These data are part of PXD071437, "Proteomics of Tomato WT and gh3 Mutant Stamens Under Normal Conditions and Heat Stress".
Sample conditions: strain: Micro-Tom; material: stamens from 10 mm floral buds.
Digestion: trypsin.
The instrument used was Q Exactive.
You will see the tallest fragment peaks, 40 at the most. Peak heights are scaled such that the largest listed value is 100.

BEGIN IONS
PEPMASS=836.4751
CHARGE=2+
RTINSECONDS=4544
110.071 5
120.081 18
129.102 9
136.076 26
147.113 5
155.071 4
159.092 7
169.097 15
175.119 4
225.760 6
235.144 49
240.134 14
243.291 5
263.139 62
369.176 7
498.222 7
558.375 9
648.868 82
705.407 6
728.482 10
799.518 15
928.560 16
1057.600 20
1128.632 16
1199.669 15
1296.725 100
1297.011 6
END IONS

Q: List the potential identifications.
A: VYIPAAEEAAVAALKR
Estimated confidence: 99%

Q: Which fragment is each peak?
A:
136.076: imm Y
169.097: internal-PA
175.119: y(1)
235.144: a(2)
240.134: internal-PAA
263.139: b(2)
369.176: internal-PAAE
498.222: internal-PAAEE
558.375: y(5)
648.868: y(13)^2+
705.407: y(14)^2+
728.482: y(7)
799.518: y(8)
928.560: y(9)
1057.600: y(10)
1128.632: y(11)
1199.669: y(12)
1296.725: y(13)

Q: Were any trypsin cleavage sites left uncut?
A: The count is 1, after K15.

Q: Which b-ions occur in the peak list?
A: b2.

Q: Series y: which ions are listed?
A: y1, y5, y7, y8, y9, y10, y11, y12, y13 and y14.

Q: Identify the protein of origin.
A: Uncharacterized protein (LOC101249702, A0A3Q7IUI9), residues 121 to 136.